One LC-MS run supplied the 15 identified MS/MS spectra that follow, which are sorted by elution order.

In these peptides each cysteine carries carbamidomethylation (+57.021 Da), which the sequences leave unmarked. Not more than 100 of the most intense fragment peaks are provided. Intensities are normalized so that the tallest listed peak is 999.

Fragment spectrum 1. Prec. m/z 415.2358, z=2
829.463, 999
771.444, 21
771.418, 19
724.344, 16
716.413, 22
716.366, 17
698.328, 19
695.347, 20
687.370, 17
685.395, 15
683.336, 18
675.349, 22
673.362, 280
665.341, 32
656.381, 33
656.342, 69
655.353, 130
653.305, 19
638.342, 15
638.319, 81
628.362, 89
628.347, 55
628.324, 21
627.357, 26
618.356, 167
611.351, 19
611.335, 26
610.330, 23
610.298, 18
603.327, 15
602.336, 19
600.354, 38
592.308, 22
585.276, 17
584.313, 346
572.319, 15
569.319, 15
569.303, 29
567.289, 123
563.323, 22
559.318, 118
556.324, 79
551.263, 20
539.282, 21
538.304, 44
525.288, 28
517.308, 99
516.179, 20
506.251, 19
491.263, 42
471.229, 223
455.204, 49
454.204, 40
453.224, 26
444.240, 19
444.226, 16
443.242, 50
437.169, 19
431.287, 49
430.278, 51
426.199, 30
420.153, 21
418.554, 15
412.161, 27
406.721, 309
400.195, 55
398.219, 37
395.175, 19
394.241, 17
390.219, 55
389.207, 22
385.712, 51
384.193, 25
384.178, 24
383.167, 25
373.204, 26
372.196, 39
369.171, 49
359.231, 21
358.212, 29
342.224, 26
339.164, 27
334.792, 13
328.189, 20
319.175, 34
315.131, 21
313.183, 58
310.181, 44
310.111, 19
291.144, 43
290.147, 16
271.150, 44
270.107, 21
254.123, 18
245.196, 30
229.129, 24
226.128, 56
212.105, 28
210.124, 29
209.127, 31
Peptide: RNEALAR, firm
Fragment ions: 430.278 [y4+], 559.318 [y5+], 673.362 [y6+], 271.150 [b2+], 400.195 [b3+], 471.229 [b4+], 584.313 [b5+], 655.353 [b6+], 229.129 [y2-NH3+], 656.342 [y6-NH3+], 254.123 [b2-NH3+], 383.167 [b3-NH3+], 453.224 [b4-H2O+], 454.204 [b4-NH3+], 567.289 [b5-NH3+], 638.319 [b6-NH3+], 319.175 [b6-H2O++], 372.196 [a3+], 627.357 [a6+], 406.721 [prec-NH3++], 829.463 [prec+], 315.131 [internal NEA]

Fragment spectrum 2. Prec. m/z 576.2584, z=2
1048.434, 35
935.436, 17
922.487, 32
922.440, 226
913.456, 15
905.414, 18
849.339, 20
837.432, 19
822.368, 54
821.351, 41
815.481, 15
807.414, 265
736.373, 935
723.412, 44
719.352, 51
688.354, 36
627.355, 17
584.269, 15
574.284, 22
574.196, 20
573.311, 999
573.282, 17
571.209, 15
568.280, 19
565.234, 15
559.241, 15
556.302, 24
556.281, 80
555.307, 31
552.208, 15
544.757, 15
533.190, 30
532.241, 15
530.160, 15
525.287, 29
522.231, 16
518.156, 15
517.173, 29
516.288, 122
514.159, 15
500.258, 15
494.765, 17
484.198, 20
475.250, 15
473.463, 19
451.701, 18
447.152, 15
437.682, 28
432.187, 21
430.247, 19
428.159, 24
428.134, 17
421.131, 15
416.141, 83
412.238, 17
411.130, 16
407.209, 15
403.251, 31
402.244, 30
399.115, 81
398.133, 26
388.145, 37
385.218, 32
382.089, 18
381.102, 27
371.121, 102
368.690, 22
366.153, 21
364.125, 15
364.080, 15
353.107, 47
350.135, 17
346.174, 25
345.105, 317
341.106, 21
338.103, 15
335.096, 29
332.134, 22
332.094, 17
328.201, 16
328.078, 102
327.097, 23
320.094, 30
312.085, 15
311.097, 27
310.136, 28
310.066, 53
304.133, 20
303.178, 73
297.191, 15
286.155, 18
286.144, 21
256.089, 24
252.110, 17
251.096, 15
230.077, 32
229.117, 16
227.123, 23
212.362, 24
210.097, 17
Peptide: DNDAYGNVQR, firm
Fragment ions: 303.178 [y2+], 402.244 [y3+], 516.288 [y4+], 573.311 [y5+], 736.373 [y6+], 368.690 [y6++], 807.414 [y7+], 922.440 [y8+], 230.077 [b2+], 345.105 [b3+], 416.141 [b4+], 849.339 [b8+], 286.155 [y2-NH3+], 385.218 [y3-NH3+], 556.281 [y5-NH3+], 719.352 [y6-NH3+], 905.414 [y8-NH3+], 327.097 [b3-H2O+], 328.078 [b3-NH3+], 398.133 [b4-H2O+], 399.115 [b4-NH3+], 388.145 [a4+], 350.135 [internal DAY]

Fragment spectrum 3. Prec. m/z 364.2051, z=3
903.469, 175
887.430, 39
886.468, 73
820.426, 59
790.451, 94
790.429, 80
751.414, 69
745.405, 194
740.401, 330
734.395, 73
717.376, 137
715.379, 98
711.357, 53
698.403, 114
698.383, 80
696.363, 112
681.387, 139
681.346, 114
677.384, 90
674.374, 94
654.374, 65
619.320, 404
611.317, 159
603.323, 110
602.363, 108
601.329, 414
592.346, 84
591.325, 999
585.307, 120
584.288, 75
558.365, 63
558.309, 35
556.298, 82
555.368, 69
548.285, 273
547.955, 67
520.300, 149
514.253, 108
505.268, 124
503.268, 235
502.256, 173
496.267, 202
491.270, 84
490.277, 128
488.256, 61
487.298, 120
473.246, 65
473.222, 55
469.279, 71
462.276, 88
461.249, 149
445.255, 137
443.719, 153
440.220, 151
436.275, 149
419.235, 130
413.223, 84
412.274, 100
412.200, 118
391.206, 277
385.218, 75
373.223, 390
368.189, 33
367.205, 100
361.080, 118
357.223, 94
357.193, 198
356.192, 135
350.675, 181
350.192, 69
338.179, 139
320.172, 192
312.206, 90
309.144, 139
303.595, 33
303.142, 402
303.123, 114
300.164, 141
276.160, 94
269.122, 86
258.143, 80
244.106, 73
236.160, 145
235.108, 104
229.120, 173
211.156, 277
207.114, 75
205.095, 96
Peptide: VAYRVEPTR, good
Fragment ions: 373.223 [y3+], 502.256 [y4+], 601.329 [y5+], 496.267 [y8++], 490.277 [b4+], 356.192 [y3-NH3+], 740.401 [y6-NH3+], 903.469 [y7-NH3+], 473.246 [b4-NH3+]

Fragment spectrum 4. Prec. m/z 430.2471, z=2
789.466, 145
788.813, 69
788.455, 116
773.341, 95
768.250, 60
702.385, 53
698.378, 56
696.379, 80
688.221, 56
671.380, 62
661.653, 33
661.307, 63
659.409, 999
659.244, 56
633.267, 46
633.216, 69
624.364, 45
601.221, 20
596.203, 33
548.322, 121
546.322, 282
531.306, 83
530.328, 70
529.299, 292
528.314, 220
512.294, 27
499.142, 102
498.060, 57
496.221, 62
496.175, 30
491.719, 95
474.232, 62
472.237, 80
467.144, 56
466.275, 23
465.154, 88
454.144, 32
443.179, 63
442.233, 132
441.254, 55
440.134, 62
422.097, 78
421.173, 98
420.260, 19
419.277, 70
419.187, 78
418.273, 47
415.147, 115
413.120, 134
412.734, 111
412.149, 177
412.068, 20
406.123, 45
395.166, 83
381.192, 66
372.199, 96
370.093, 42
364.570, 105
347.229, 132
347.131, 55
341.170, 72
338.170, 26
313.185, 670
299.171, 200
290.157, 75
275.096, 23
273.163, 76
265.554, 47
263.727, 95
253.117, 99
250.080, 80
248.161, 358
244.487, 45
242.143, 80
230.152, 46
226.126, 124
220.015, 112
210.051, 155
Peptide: AEIQAVTK, firm
Fragment ions: 248.161 [y2+], 347.229 [y3+], 418.273 [y4+], 546.322 [y5+], 659.409 [y6+], 788.455 [y7+], 442.233 [b4+], 230.152 [y2-H2O+], 528.314 [y5-H2O+], 529.299 [y5-NH3+], 299.171 [internal QAV], 313.185 [internal IQA]

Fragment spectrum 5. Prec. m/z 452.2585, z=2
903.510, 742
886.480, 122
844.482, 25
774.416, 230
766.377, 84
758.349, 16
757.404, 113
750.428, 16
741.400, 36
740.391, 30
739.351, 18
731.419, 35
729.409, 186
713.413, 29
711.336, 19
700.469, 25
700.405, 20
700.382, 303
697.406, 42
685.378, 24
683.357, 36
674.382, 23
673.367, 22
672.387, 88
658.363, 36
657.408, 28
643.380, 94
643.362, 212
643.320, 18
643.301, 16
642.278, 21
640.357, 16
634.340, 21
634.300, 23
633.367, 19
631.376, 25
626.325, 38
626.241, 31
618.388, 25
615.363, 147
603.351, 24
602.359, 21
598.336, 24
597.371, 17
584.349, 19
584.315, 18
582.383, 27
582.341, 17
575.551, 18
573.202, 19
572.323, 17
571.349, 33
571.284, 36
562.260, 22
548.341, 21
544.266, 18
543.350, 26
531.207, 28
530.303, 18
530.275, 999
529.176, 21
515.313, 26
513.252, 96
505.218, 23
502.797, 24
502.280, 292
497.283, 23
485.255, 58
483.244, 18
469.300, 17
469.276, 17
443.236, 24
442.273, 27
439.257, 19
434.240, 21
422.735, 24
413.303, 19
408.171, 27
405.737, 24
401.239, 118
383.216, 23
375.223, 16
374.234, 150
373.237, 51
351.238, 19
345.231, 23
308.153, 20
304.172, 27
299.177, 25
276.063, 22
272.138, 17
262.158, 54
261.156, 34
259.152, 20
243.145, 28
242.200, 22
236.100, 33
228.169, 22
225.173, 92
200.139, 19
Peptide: RLMEIGGK, good
Fragment ions: 261.156 [y3+], 401.239 [b3+], 530.275 [b4+], 643.362 [b5+], 700.382 [b6+], 757.404 [b7+], 243.145 [y3-H2O+], 513.252 [b4-NH3+], 683.357 [b6-NH3+], 242.200 [a2+], 373.237 [a3+], 502.280 [a4+], 615.363 [a5+], 672.387 [a6+], 729.409 [a7+], 903.510 [prec+]

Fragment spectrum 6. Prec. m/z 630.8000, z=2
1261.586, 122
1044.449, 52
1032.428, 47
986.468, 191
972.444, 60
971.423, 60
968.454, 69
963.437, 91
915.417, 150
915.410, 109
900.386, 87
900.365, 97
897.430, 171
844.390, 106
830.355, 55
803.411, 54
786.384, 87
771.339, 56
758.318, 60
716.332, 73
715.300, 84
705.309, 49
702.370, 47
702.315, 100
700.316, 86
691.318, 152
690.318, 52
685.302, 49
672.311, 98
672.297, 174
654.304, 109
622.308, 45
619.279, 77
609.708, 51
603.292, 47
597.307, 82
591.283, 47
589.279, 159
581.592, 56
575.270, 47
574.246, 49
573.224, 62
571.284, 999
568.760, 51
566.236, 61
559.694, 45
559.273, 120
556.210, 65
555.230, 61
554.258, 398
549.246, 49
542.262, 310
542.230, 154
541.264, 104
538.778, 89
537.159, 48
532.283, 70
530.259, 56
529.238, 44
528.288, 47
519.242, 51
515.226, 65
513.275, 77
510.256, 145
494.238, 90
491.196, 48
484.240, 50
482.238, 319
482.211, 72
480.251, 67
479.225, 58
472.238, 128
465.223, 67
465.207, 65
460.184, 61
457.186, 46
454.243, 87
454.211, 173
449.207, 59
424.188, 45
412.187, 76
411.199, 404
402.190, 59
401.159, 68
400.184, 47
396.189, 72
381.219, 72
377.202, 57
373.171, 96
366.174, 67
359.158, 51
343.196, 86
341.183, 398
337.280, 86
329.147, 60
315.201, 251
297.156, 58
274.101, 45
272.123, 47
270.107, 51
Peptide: VTAAESMPGAANAA, firm
Fragment ions: 571.284 [y7+], 702.315 [y8+], 343.196 [b4+], 472.238 [b5+], 559.273 [b6+], 690.318 [b7+], 844.390 [b9+], 915.417 [b10+], 986.468 [b11+], 329.147 [y4-NH3+], 400.184 [y5-NH3+], 554.258 [y7-NH3+], 685.302 [y8-NH3+], 771.339 [y9-H2O+], 900.386 [y10-H2O+], 971.423 [y11-H2O+], 541.264 [b6-H2O+], 672.297 [b7-H2O+], 897.430 [b10-H2O+], 968.454 [b11-H2O+], 315.201 [a4+], 272.123 [internal AAE], 297.156 [internal PGAA], 359.158 [internal AAES], 373.171 [internal TAAE], 411.199 [internal PGAAN], 482.238 [internal PGAANA]

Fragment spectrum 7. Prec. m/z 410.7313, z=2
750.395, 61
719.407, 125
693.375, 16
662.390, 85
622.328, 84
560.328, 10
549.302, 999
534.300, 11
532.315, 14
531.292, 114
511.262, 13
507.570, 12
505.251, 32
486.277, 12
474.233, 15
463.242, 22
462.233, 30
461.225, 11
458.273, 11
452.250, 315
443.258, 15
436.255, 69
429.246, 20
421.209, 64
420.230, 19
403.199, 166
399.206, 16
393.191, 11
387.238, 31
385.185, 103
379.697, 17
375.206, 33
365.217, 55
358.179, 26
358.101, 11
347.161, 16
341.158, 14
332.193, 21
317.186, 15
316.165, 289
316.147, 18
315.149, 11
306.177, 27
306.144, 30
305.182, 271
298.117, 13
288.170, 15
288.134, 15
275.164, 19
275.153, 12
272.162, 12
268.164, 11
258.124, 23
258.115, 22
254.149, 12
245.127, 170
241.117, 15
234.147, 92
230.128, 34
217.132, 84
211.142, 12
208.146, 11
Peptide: TGLPFASK, firm
Fragment ions: 234.147 [y2+], 305.182 [y3+], 452.250 [y4+], 549.302 [y5+], 275.153 [y5++], 662.390 [y6+], 719.407 [y7+], 272.162 [b3+], 531.292 [y5-H2O+], 254.149 [b3-H2O+], 211.142 [internal LP], 217.132 [internal PF-CO], 245.127 [internal PF], 268.164 [internal GLP], 288.134 [internal FAS-H2O], 306.144 [internal FAS], 316.165 [internal PFA], 403.199 [internal PFAS], 429.246 [internal LPFA]

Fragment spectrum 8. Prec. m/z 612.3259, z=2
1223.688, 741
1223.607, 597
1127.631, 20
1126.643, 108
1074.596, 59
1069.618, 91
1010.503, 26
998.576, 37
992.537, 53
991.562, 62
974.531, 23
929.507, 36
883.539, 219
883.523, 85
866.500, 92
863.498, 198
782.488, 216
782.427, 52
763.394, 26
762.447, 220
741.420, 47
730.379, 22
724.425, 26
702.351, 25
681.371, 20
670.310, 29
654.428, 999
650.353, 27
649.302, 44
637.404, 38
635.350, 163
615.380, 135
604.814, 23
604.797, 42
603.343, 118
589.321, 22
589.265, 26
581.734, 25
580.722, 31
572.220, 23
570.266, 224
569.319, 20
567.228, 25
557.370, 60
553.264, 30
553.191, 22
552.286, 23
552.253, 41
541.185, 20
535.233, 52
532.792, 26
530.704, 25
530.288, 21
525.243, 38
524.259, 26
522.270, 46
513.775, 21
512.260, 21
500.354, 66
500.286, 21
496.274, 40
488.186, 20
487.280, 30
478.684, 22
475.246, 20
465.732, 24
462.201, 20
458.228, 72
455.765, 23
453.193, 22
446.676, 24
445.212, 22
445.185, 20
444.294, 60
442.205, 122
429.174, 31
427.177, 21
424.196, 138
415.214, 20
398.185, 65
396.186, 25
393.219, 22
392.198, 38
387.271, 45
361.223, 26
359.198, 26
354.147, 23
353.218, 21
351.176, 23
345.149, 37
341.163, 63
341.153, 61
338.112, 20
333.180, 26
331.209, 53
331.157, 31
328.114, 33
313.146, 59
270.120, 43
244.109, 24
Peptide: MTQTFDLIVR, good
Fragment ions: 387.271 [y3+], 500.354 [y4+], 615.380 [y5+], 762.447 [y6+], 863.498 [y7+], 991.562 [y8+], 462.201 [b4+], 974.531 [y8-NH3+], 487.280 [y8-H2O++], 1074.596 [y9-H2O+]

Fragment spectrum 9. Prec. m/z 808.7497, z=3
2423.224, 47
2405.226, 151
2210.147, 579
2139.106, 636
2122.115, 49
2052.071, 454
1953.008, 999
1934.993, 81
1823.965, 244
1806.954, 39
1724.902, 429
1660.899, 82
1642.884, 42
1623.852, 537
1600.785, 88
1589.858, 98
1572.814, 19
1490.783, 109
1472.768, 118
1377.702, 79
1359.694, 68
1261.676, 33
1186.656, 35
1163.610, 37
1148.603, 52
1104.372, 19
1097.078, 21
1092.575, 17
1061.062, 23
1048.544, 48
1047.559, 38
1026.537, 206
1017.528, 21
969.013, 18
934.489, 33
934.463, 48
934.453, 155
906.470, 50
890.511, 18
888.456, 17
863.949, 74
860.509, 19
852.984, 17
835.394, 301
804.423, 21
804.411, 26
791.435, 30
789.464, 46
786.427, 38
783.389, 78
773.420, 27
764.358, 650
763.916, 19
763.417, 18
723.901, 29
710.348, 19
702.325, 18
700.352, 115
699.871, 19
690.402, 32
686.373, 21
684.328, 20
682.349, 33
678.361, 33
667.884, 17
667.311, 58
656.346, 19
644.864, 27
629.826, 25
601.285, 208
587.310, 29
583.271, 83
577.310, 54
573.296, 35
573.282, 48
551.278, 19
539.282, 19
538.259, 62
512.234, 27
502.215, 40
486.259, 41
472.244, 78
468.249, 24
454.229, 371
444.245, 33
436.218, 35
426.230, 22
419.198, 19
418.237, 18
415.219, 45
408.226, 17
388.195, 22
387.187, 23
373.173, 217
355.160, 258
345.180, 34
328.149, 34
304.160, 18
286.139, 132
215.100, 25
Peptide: DVASVEVTPQHLTLVAPEAYER, firm
Fragment ions: 304.160 [y2+], 538.259 [y4+], 667.311 [y5+], 764.358 [y6+], 835.394 [y7+], 934.463 [y8+], 1047.559 [y9+], 1148.603 [y10+], 1261.676 [y11+], 699.871 [y12++], 763.916 [y13++], 1623.852 [y14+], 1724.902 [y15+], 1823.965 [y16+], 1953.008 [y17+], 2052.071 [y18+], 1026.537 [y18++], 2139.106 [y19+], 2210.147 [y20+], 215.100 [b2+], 286.139 [b3+], 373.173 [b4+], 472.244 [b5+], 601.285 [b6+], 700.352 [b7+], 1377.702 [b13+], 1490.783 [b14+], 1589.858 [b15+], 1660.899 [b16+], 1061.062 [b20++], 1806.954 [y16-NH3+], 1934.993 [y17-H2O+], 1017.528 [y18-H2O++], 2122.115 [y19-NH3+], 1097.078 [y20-NH3++], 355.160 [b4-H2O+], 454.229 [b5-H2O+], 583.271 [b6-H2O+], 682.349 [b7-H2O+], 783.389 [b8-H2O+], 573.282 [b11-H2O++], 629.826 [b12-H2O++], 1359.694 [b13-H2O+], 1472.768 [b14-H2O+], 1572.814 [b15-NH3+], 786.427 [b15-H2O++], 1642.884 [b16-H2O+], 345.180 [a4+], 444.245 [a5+], 387.187 [internal ASVE], 415.219 [internal SVEV], 577.310 [internal PQHLT]

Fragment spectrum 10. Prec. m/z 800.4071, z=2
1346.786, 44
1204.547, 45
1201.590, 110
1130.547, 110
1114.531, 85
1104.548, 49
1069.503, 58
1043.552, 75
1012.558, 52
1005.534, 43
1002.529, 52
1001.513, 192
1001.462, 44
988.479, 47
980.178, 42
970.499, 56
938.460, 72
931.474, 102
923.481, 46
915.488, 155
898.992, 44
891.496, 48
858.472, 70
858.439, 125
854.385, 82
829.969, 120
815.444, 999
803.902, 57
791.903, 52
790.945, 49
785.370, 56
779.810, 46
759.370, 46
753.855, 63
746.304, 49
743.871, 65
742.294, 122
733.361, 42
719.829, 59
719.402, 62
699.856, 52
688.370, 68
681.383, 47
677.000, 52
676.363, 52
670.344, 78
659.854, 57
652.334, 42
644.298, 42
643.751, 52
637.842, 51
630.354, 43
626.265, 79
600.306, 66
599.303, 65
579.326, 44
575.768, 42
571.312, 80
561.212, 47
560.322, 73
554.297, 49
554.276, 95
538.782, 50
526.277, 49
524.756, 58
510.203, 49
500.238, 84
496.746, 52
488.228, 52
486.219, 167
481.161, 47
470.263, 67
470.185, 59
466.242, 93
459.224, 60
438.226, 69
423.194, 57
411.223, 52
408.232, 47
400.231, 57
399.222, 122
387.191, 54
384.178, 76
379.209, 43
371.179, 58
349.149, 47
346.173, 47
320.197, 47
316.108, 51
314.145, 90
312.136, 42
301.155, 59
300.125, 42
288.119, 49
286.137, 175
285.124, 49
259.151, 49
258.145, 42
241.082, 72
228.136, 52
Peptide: DAVLAEADPPADFIR, good
Fragment ions: 815.444 [y7+], 408.232 [y7++], 1001.513 [y9+], 1130.547 [y10+], 1201.590 [y11+], 286.137 [b3+], 399.222 [b4+], 470.263 [b5+], 599.303 [b6+], 670.344 [b7+], 785.370 [b8+], 652.334 [b7-H2O+], 258.145 [a3+], 571.312 [a6+], 791.903 [prec-NH3++]

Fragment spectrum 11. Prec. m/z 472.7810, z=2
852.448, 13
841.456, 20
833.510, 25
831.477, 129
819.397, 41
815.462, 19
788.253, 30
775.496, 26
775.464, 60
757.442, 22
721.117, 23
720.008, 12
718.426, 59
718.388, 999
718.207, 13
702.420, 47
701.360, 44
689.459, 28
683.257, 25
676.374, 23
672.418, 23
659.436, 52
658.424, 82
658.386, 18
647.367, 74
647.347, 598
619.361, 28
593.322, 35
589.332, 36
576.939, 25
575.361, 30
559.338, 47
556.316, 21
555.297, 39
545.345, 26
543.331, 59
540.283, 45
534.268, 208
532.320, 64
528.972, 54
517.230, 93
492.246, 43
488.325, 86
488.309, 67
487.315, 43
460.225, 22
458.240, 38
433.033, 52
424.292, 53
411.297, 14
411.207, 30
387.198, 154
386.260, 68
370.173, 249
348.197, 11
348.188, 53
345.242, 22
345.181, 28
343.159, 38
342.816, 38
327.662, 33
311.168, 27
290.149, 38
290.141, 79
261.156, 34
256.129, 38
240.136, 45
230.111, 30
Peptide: LLALFPDR, firm
Fragment ions: 290.149 [y2+], 387.198 [y3+], 534.268 [y4+], 647.347 [y5+], 718.388 [y6+], 831.477 [y7+], 411.297 [b4+], 370.173 [y3-NH3+], 701.360 [y6-NH3+]

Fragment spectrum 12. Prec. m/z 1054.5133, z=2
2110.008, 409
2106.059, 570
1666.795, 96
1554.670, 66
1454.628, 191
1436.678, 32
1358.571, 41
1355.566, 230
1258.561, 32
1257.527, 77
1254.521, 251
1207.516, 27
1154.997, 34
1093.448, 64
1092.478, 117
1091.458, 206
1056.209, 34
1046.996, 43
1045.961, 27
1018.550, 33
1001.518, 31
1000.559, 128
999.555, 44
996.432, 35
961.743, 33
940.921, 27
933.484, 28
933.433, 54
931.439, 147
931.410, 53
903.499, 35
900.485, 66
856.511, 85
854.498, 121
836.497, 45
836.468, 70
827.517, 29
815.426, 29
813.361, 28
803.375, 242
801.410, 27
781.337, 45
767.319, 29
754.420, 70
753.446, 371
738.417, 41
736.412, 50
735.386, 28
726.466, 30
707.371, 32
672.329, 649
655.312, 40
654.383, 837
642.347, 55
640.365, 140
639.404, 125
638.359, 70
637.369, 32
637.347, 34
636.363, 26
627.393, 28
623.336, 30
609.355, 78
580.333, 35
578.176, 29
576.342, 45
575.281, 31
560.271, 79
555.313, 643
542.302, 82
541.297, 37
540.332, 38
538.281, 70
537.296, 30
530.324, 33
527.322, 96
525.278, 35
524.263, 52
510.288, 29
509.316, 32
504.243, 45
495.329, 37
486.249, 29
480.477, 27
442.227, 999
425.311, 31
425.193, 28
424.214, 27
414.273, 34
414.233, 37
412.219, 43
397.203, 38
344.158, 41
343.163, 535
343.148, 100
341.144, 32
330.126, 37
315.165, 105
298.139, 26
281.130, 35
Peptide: NDLVIVVTYCQMPAEEAR, firm
Fragment ions: 504.243 [y4+], 575.281 [y5+], 672.329 [y6+], 803.375 [y7+], 931.439 [y8+], 1091.458 [y9+], 1254.521 [y10+], 1355.566 [y11+], 1454.628 [y12+], 1666.795 [y14+], 343.163 [b3+], 442.227 [b4+], 555.313 [b5+], 654.383 [b6+], 753.446 [b7+], 854.498 [b8+], 1436.678 [b12+], 655.312 [y6-NH3+], 424.214 [b4-H2O+], 537.296 [b5-H2O+], 538.281 [b5-NH3+], 636.363 [b6-H2O+], 637.347 [b6-NH3+], 736.412 [b7-NH3+], 836.497 [b8-H2O+], 999.555 [b9-H2O+], 315.165 [a3+], 414.233 [a4+], 298.139 [internal PAE], 425.311 [internal LVIV]

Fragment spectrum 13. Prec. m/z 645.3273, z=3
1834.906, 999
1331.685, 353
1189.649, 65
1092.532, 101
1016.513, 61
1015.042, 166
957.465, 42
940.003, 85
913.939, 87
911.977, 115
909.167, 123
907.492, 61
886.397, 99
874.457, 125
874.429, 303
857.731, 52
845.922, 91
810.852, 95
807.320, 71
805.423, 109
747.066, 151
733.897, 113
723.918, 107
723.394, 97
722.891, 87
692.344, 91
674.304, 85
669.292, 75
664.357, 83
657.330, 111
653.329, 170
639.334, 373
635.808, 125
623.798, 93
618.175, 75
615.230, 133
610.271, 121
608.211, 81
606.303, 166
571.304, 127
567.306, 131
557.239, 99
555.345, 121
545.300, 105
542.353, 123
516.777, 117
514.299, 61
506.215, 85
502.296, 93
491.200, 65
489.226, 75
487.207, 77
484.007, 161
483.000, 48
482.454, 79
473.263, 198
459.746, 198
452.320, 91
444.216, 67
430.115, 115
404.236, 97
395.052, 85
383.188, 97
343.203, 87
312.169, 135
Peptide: VSGMDIAEVSMMAIRPAR, good
Fragment ions: 343.203 [y3+], 473.263 [y8++], 516.777 [y9++], 1331.685 [y12+], 722.891 [y13++], 845.922 [y15++], 874.429 [y16++], 1834.906 [y17+], 639.334 [prec-H2O+++], 723.394 [y13++ 13C]

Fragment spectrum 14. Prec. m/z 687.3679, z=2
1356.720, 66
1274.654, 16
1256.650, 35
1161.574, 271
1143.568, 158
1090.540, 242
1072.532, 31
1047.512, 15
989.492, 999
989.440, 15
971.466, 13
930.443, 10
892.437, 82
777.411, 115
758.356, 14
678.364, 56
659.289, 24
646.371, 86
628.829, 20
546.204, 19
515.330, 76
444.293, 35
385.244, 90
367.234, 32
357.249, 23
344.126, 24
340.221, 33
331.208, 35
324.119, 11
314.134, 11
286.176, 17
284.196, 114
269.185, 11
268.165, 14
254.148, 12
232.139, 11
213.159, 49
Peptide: VIATPDMMALVGR, firm
Fragment ions: 232.139 [y2+], 331.208 [y3+], 444.293 [y4+], 515.330 [y5+], 646.371 [y6+], 777.411 [y7+], 892.437 [y8+], 989.492 [y9+], 1090.540 [y10+], 1161.574 [y11+], 1274.654 [y12+], 213.159 [b2+], 284.196 [b3+], 385.244 [b4+], 930.443 [b9+], 1072.532 [y10-H2O+], 1143.568 [y11-H2O+], 1256.650 [y12-H2O+], 628.829 [y12-H2O++], 367.234 [b4-H2O+], 357.249 [a4+], 678.364 [prec-H2O++], 268.165 [internal IAT-H2O], 286.176 [internal IAT], 314.134 [internal TPD], 344.126 [internal PDM], 546.204 [internal PDMMA], 659.289 [internal PDMMAL]

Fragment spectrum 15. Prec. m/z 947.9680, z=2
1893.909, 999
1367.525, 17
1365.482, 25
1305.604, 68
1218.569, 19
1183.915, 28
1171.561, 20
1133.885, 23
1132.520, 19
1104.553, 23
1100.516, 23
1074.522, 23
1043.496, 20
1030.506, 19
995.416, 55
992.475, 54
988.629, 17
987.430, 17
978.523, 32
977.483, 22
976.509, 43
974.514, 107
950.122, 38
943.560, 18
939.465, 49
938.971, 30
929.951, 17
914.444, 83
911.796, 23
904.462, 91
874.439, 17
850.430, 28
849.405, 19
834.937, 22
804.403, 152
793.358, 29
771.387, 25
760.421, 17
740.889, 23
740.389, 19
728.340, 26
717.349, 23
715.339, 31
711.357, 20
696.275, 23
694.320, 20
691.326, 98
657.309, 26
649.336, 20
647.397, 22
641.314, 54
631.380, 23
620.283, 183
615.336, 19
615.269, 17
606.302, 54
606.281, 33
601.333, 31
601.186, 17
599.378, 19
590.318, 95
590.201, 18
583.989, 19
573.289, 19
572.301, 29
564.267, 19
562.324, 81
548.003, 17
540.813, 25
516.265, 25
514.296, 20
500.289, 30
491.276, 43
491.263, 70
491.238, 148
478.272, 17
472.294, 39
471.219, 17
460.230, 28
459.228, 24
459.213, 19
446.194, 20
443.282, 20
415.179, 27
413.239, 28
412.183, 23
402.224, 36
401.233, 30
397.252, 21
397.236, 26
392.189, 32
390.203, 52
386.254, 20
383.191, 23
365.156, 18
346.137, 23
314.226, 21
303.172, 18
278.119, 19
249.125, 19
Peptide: FESLLSDEAVLAEMGQR, firm
Fragment ions: 303.172 [y2+], 491.238 [y4+], 620.283 [y5+], 691.326 [y6+], 804.403 [y7+], 974.514 [y9+], 1218.569 [y11+], 1305.604 [y12+], 874.439 [y16++], 590.318 [b5+], 992.475 [b9+], 346.137 [b3-H2O+], 459.228 [b4-H2O+], 572.301 [b5-H2O+], 249.125 [a2+], 562.324 [a5+], 938.971 [prec-H2O++], 939.465 [prec-NH3++], 413.239 [internal EAVL]

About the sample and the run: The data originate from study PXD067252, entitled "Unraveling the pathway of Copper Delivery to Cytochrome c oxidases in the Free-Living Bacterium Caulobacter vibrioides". The sample comes from Caulobacter vibrioides NA1000. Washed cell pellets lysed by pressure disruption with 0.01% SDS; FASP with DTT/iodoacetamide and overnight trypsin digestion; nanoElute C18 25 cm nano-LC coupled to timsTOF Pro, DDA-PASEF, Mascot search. Experimental condition: strain: NA1000; material: whole cells. Digested with trypsin. Tandem mass spectra were obtained on timsTOF Pro.